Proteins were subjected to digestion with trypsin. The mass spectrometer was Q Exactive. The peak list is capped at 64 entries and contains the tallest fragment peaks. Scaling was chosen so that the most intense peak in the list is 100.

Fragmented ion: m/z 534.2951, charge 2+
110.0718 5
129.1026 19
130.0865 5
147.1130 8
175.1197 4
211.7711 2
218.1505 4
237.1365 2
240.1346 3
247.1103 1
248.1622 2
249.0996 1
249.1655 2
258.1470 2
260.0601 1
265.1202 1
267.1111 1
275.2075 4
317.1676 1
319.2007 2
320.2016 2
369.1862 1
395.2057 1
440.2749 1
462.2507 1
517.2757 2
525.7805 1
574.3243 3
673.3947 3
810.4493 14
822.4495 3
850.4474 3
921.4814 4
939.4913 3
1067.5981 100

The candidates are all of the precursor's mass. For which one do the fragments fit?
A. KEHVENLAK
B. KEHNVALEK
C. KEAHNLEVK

A. Totals of matched b and y ions: 11 for A, 7 for B and 5 for C.

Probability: 99%
Assignments: 147.1130 [y1] | 218.1505 [y2] | 574.3243 [y5] | 673.3947 [y6] | 810.4493 [y7] | 939.4913 [y8] | 258.1470 [b2] | 395.2057 [b3] | 369.1862 [b6(2+)] | 850.4474 [b7] | 921.4814 [b8] | 129.1026 [y1-H2O] | 130.0865 [y1-NH3] | 240.1346 [b2-H2O] | 822.4495 [a7] | 525.7805 [parent-NH3(2+)] | 110.0718 [immonium H]